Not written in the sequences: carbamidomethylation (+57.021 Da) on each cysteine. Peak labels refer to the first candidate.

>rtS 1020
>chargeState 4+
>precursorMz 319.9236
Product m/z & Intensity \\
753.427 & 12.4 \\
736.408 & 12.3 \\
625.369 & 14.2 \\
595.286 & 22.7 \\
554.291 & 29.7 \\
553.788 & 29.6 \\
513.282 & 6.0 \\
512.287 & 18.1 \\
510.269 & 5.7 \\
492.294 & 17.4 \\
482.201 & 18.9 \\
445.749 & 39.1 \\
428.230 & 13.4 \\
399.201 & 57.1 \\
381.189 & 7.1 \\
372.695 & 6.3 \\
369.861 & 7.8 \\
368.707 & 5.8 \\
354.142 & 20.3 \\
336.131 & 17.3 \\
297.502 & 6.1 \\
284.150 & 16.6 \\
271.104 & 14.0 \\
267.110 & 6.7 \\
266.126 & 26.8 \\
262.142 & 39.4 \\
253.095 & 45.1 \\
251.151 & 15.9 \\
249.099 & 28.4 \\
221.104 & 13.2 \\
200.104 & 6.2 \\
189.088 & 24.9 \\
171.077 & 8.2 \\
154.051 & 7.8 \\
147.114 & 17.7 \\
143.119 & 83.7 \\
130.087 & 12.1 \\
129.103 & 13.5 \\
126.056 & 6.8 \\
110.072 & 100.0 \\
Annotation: 147.114 is y1 +K, 262.142 is y2 +D, 399.201 is y3 +H, 200.104 is y3^2, 512.287 is y4 +L, 625.369 is y5 +L, 753.427 is y6 +Q, 445.749 is y7^2 +H, 297.502 is y7^3, 510.269 is y8^2 +E, 553.788 is y9^2 +S, 129.103 is y1-H2O, 130.087 is y1-NH3, 381.189 is y3-H2O, 736.408 is y6-NH3, 368.707 is y6-NH3^2, 143.119 is a2, 249.099 is internal-EH-H2O, 251.151 is internal-LH, 253.095 is internal-HD, 266.126 is internal-HQ, 267.110 is internal-EH, 336.131 is internal-SEH-H2O, 354.142 is internal-SEH, 482.201 is internal-SEHQ, 492.294 is internal-HQLL, 110.072 is imm(H), 554.291 is y9^2 isotope
Interpretation: AVSEHQLLHDK [almost certain]
Elemental formula: C55H89N17O18 | Calculated monoisotopic mass: 1275.6571 Da | Mass error: +6.4 ppm | Share of listed intensity explained: 83% | Source protein: Parathyroid hormone-related protein (PTHLH, P12272) | Location: 37-47 | Protein's organism: Homo sapiens | Observed mass: 1275.665 Da | Residues the ladder does not order: A1-V2

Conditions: The sample originates from Homo sapiens. Protein cleavage by trypsin. The spectra were recorded with HCD fragmentation.